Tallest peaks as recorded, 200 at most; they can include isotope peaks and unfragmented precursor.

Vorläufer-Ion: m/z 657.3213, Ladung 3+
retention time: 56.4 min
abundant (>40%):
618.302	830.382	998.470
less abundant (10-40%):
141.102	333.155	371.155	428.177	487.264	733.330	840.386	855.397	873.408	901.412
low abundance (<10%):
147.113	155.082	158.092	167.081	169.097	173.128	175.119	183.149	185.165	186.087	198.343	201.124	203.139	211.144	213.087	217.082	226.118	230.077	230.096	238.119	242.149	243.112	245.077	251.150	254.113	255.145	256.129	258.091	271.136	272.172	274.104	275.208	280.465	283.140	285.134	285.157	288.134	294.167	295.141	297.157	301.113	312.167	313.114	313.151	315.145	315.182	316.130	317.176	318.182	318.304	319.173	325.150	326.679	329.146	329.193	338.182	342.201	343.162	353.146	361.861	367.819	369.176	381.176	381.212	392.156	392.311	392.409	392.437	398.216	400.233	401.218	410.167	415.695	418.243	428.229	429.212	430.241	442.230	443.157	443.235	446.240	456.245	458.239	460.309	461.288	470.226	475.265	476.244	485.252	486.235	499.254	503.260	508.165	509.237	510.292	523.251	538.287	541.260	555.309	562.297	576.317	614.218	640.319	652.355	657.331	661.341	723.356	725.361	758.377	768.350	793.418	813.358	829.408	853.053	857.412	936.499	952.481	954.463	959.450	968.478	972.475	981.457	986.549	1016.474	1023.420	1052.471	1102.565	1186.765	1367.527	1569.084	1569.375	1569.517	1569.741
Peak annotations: internal PA-CO at 141.102, internal GP at 155.082, a2 at 158.092, internal PA at 169.097, y1 at 175.119, b2 at 186.087, internal PD at 213.087, internal TD at 217.082, internal PGT-H2O at 238.119, y2-NH3 at 255.145, internal PGT at 256.129, y2 at 272.172, internal GTD at 274.104, y3-NH3 at 312.167, internal GPGT at 313.151, b3-H2O at 315.145, b3-NH3 at 316.130, internal GFL at 318.182, y3 at 329.193, b3 at 333.155, internal PGTD at 371.155, internal PAPD at 381.176, y8 2+ at 415.695, a4 at 418.243, b4-H2O at 428.229, b4-NH3 at 429.212, y4 at 430.241, b4 at 446.240, internal PGTDV at 470.226, a5 at 475.265, b5-H2O at 485.252, b5-NH3 at 486.235, y5 at 487.264, b5 at 503.260, y6 at 618.302, y7 at 733.330, b8 at 758.377, y8-NH3 at 813.358, y8 at 830.382, b9-H2O at 855.397, b9 at 873.408, y9 at 901.412, b10-H2O at 954.463, b10 at 972.475, y10 at 998.470
Hits:
- QGFLGPGTDVPAPDMGTGPR, confident
Monoisotopic mass: 1968.9364 Da
Matched intensity: 67%
From protein: Glutamate dehydrogenase (G4LYZ1)
Residues: 187-206
Measured neutral mass: 1968.942 Da

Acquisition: The sample is from Schistosoma mansoni. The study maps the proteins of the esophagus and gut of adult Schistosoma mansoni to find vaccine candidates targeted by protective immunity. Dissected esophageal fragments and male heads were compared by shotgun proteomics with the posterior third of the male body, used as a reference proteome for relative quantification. Sample details: material: esophageal fragment; time: adult, 45 days after mouse infection. Protease: trypsin.